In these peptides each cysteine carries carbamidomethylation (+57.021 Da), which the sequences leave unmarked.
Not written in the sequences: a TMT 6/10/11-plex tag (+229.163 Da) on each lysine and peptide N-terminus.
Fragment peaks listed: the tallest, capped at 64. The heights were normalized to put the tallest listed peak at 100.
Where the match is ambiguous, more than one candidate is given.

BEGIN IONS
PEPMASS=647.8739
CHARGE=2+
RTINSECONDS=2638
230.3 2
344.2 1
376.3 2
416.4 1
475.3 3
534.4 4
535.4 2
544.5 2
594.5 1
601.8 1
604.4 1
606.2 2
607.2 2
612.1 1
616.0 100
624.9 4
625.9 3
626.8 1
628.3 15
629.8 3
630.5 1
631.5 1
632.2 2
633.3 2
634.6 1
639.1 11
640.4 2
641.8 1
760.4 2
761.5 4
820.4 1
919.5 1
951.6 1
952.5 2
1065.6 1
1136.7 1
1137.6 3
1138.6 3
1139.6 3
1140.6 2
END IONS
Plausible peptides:
1. NTVM[Oxidation]EVK (probable, 90%)
Mods: oxidation on M4
Formula: C50[13C]8H101N11[15N]2O17S
Mass error: -2.8 ppm
Share of listed intensity explained: 7%
Cleavages seen: 1 of 6
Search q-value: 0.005
Stretches of unproven order: N1-E5, V6-K7
Peak labels:
475.3 y2
639.1 precursor-18^2

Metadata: The biological source of the sample is Homo sapiens. Protein cleavage by trypsin. Spectra were recorded on Orbitrap Fusion Lumos using CID fragmentation. The fragment scans are low resolution (about ±0.5 m/z).